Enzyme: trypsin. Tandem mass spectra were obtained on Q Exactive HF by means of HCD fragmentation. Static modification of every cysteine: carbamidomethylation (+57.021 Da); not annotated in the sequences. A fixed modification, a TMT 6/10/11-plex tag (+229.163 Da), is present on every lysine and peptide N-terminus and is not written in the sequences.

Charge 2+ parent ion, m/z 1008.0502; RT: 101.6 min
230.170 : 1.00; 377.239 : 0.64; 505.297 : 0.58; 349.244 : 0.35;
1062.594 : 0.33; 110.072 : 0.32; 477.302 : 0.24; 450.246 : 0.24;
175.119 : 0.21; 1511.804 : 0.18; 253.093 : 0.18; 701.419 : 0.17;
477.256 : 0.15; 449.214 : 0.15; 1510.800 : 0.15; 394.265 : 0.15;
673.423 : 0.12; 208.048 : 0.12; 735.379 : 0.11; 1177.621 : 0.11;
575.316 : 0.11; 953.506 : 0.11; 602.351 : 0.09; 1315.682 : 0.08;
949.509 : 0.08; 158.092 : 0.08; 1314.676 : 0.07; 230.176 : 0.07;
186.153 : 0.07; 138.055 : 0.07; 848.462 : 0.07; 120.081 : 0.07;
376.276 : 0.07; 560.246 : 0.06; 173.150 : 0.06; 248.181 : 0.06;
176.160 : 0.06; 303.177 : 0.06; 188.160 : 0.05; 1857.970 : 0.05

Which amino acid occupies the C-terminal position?
R (arginine).

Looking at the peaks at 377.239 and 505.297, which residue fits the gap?
The peaks are 128.058 apart, matching glutamine (Q) with residue mass 128.059.

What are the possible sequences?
{"FQPVHDLTIGVEFGAR": 0.99}

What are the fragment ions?
175.119 y1, 303.177 y3, 450.246 y4, 735.379 y7, 848.462 y8, 949.509 y9, 1062.594 y10, 1177.621 y11, 1314.676 y12, 1510.800 y14, 377.239 b1, 505.297 b2, 602.351 b3, 701.419 b4, 953.506 b6, 158.092 y1-NH3, 575.316 b8-H2O^2, 349.244 a1, 477.302 a2, 673.423 a4, 253.093 HD internal, 449.214 PVHD internal, 110.072 immonium H, 120.081 immonium F, 230.170 intact tag, 1315.682 y12 isotope, 1511.804 y14 isotope

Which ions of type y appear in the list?
y1, y3, y4, y7, y8, y9, y10, y11, y12 and y14.

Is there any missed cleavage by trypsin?
Missed sites: 0.

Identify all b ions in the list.
b1, b2, b3, b4 and b6.

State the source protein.
Ras-related protein Rab-2A (RAB2A, P61019), residues 31 to 46; the same sequence is also encoded elsewhere (other genes: 1).